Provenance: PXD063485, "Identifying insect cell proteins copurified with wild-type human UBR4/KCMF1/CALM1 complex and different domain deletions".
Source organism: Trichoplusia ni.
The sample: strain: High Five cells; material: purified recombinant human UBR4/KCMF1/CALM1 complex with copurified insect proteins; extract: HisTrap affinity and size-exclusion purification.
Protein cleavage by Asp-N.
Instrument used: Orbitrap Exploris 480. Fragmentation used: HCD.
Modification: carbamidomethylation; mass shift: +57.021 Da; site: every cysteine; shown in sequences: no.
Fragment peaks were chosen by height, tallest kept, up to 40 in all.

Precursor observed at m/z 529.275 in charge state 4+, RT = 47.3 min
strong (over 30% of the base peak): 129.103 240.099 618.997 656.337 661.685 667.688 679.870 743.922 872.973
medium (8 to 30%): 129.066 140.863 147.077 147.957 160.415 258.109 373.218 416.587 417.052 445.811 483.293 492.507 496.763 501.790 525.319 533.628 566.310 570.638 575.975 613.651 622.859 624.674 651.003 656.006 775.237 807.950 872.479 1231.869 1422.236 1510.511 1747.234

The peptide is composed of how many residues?
It has 17 residues.

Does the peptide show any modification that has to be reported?
Yes: acetylation on the N-terminus.

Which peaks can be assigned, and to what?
{"y8^2": 501.790, "y9^2": 566.310, "y10^2": 622.859, "y11^2": 679.870, "y12^2": 743.922, "y13^2": 807.950, "y14^2": 872.479, "y15^3": 624.674, "y16^3": 667.688, "b15^3": 613.651, "y1-H2O": 129.103}

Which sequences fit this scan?
[Acetyl]-AEQEQKNLEERTIRAEK
Estimated probability: 99%
Alternatives: none

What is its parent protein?
Probable arginine--tRNA ligase, cytoplasmic (LOC113497820, A0A7E5VYG1), residues 2 to 18.